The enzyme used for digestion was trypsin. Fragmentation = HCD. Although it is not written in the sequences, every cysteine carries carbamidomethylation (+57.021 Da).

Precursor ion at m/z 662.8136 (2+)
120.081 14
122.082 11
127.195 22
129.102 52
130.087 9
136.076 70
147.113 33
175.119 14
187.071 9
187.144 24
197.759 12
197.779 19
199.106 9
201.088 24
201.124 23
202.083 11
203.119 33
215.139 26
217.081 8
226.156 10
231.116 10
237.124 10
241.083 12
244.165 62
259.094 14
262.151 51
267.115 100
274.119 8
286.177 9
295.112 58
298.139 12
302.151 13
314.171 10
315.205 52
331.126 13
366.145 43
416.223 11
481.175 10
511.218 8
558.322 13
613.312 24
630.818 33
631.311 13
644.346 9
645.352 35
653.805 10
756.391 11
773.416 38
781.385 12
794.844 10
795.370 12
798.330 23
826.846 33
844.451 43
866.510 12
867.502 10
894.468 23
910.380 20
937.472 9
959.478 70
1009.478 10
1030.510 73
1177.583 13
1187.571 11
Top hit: M(+15.99)FADAQSSGVAPK
Conf.: confident, 99%
Modifications: oxidation on M1 | Elemental formula: C56H89N15O20S | Backbone bonds with an ion: 10 of 12 | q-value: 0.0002
Fragment matches:
120.081 14 imm F
122.082 11 none
127.195 22 none
129.102 52 y1-H2O
130.087 9 y1-NH3
136.076 70 none
147.113 33 y1
175.119 14 none
187.071 9 internal AD
187.144 24 none
197.759 12 none
197.779 19 none
199.106 9 none
201.088 24 none
201.124 23 none
202.083 11 none
203.119 33 none
215.139 26 none
217.081 8 none
226.156 10 y2-H2O
231.116 10 none
237.124 10 none
241.083 12 none
244.165 62 y2
259.094 14 none
262.151 51 none
267.115 100 a2
274.119 8 none
286.177 9 none
295.112 58 b2
298.139 12 none
302.151 13 b3-CH4SO
314.171 10 y7-H2O²⁺
315.205 52 y3
331.126 13 none
366.145 43 b3
416.223 11 none
481.175 10 b4
511.218 8 none
558.322 13 y6
613.312 24 none
630.818 33 precursor-CH4SO²⁺
631.311 13 none
644.346 9 none
645.352 35 y7
653.805 10 precursor-H2O²⁺
756.391 11 y8-NH3
773.416 38 y8
781.385 12 none
794.844 10 none
795.370 12 none
798.330 23 none
826.846 33 none
844.451 43 y9
866.510 12 none
867.502 10 none
894.468 23 none
910.380 20 none
937.472 9 none
959.478 70 y10
1009.478 10 none
1030.510 73 y11
1177.583 13 y12
1187.571 11 none